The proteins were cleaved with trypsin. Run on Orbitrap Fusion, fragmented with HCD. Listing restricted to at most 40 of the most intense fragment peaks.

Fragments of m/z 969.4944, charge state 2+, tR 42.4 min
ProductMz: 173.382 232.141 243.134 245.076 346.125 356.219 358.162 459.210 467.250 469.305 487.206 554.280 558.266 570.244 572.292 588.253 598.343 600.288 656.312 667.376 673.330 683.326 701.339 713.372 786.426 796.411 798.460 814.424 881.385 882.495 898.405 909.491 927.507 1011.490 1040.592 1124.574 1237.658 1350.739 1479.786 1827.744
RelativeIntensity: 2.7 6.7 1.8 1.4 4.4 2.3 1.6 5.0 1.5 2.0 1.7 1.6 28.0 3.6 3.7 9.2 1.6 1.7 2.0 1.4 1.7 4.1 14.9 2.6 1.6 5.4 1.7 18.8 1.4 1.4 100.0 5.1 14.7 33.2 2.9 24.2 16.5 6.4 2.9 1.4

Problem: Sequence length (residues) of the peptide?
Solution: Residue count: 17.

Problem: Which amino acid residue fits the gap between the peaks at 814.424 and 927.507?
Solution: Taking the difference yields 113.083, in agreement with leucine or isoleucine (L/I), residue mass 113.084.

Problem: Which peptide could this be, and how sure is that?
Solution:
- TDELEILLLPQDPNDGR 0.99

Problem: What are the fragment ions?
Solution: {"232.141": "y2", "243.134": "int EL", "245.076": "int DE", "346.125": "b3", "356.219": "int LEI", "358.162": "int DEL", "459.210": "b4", "469.305": "int LEIL", "487.206": "int DELE", "554.280": "y10-NH3++", "558.266": "y5", "570.244": "b5-H2O", "588.253": "b5", "683.326": "b6-H2O", "701.339": "b6", "786.426": "a7", "796.411": "b7-H2O", "814.424": "b7", "881.385": "y8-NH3", "898.405": "y8", "909.491": "b8-H2O", "927.507": "b8", "1011.490": "y9", "1040.592": "b9", "1124.574": "y10", "1237.658": "y11", "1350.739": "y12", "1479.786": "y13"}

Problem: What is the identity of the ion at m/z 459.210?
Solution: m/z 459.210 represents b4, namely the first 4 residues (TDEL), charge 1+.

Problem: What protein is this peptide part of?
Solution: Peptide chain release factor 1 (prfA, A0A0D8FWB2), residues 92 to 108.